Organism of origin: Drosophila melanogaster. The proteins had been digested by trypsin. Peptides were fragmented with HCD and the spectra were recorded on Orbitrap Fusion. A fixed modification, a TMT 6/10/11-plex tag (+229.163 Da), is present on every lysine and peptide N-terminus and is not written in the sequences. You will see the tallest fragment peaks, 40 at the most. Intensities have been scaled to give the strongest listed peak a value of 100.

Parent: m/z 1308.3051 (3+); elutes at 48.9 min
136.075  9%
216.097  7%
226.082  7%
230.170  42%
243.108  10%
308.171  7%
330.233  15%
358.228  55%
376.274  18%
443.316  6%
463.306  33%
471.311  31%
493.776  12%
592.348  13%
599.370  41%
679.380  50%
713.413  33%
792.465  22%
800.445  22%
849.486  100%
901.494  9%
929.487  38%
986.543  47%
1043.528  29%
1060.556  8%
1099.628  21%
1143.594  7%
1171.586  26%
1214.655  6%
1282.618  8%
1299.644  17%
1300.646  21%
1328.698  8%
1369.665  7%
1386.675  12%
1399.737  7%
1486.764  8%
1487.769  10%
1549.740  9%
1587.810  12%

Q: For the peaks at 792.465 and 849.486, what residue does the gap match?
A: A residue mass of 57.021, that of glycine (G), matches the observed gap of 57.021.

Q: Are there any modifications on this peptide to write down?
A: No modifications to list.

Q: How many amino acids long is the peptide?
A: Residues: 31.

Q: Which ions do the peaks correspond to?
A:
mz,ion
376.274,y1 +K
463.306,y2 +S
592.348,y3 +E
679.380,y4 +S
792.465,y5 +L
849.486,y6 +G
986.543,y7 +H
493.776,y7^2+
1099.628,y8 +L
1214.655,y9 +D
1328.698,y10 +N
1399.737,y11 +A
1486.764,y12 +S
1587.810,y13 +T
358.228,b1 +Q
471.311,b2 +I
599.370,b3 +Q
713.413,b4 +N
800.445,b5 +S
929.487,b6 +E
1043.528,b7 +N
1171.586,b8 +Q
1299.644,b9 +Q
1386.675,b10 +S
1549.740,b11 +Y
1282.618,b9-NH3
330.233,a1
443.316,a2
901.494,a6
1143.594,a8
216.097,QS internal
243.108,QN internal
308.171,LHG internal
136.075,imm Y
230.170,tag ion
1300.646,b9 isotope
1487.769,y12 isotope

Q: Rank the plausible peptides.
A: QIQNSENQQSYQNSQTEVTSANDLHGLSESK
Reliability: 99%

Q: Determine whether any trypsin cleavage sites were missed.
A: No.